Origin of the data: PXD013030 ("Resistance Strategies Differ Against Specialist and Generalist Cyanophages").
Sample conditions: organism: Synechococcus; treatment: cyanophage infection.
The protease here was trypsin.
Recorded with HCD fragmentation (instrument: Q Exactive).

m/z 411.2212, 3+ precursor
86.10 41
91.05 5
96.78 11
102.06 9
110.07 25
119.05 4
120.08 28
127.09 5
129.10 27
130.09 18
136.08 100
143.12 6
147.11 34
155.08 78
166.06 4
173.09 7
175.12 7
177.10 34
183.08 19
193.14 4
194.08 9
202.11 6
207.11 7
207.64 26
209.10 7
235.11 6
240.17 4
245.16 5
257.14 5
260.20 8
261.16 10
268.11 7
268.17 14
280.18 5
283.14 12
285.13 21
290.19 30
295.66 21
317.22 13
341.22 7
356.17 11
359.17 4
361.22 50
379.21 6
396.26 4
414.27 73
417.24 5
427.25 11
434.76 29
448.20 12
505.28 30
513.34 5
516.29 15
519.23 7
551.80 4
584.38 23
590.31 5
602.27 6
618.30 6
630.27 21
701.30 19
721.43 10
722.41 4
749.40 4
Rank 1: EAYFHAVPGIK
Confidence in the match: 0.75
Next best: EAYFHAVPGLK (confidence 0.25)
Labelled peaks (top candidate):
86.10 41 imm L/I
91.05 5 ?
96.78 11 ?
102.06 9 a1
110.07 25 imm H
119.05 4 ?
120.08 28 imm F
127.09 5 internal PG-CO
129.10 27 y1-H2O
130.09 18 y1-NH3
136.08 100 imm Y
143.12 6 ?
147.11 34 y1
155.08 78 internal PG
166.06 4 ?
173.09 7 a2
175.12 7 ?
177.10 34 ?
183.08 19 b2-H2O
193.14 4 ?
194.08 9 ?
202.11 6 ?
207.11 7 internal AY-CO
207.64 26 y4(2+)
209.10 7 internal HA
235.11 6 internal AY
240.17 4 ?
245.16 5 ?
257.14 5 internal FH-CO
260.20 8 y2
261.16 10 ?
268.11 7 ?
268.17 14 internal AVP
280.18 5 ?
283.14 12 ?
285.13 21 internal FH
290.19 30 ?
295.66 21 ?
317.22 13 y3
341.22 7 ?
356.17 11 internal FHA
359.17 4 ?
361.22 50 y7(2+)
379.21 6 ?
396.26 4 y4-H2O
414.27 73 y4
417.24 5 ?
427.25 11 ?
434.76 29 y8(2+)
448.20 12 internal YFH
505.28 30 ?
513.34 5 y5
516.29 15 y9(2+)
519.23 7 internal AYFH
551.80 4 y10(2+)
584.38 23 y6
590.31 5 ?
602.27 6 ?
618.30 6 ?
630.27 21 b5-H2O
701.30 19 b6-H2O
721.43 10 y7
722.41 4 ?
749.40 4 ?